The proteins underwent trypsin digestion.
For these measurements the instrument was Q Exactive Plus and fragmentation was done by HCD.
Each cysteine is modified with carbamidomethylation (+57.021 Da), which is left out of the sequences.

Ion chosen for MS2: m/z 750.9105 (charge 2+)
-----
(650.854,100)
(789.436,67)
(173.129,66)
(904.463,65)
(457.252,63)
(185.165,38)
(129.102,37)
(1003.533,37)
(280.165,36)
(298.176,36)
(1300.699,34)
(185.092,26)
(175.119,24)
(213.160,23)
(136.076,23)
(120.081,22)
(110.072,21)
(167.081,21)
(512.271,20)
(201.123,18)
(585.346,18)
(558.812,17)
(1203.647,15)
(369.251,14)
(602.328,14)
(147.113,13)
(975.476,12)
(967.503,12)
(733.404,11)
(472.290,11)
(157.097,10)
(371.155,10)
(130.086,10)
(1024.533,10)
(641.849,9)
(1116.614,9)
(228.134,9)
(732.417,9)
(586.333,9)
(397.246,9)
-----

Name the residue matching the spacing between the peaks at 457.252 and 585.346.
The gap equals 128.094 and corresponds to lysine (K), which has a residue mass of 128.095.

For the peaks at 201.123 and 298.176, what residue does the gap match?
A gap of 97.053 fits proline (P), residue mass 97.053.

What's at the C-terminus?
Arginine, symbol R.

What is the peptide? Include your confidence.
SIPSLVDGFKPGQR [99%]

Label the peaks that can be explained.
650.85 y12 2+ | 789.44 y7 | 173.13 a2 | 904.46 y8 | 457.25 y4 | 185.17 internal-LV-CO | 1003.53 y9 | 280.17 b3-H2O | 298.18 b3 | 1300.70 y12 | 185.09 internal-PS | 175.12 y1 | 213.16 internal-LV | 120.08 Imm-F | 167.08 internal-PS-H2O | 512.27 internal-PSLVD | 201.12 b2 | 585.35 y5 | 558.81 y10 2+ | 1203.65 y11 | 602.33 y11 2+ | 157.10 internal-PS-CO | 641.85 y12-H2O 2+ | 1116.61 y10 | 732.42 y6 | 397.25 internal-PSLV

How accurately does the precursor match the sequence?
m/z (calc) = 750.9121; error = -2.1 ppm.

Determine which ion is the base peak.
The m/z 650.854 peak is y12 2+, meaning the last 12 residues (PSLVDGFKPGQR), charge 2+.

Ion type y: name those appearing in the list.
y1, y4, y5, y6, y7, y8, y9, y10, y11 and y12.

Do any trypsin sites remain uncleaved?
Zero.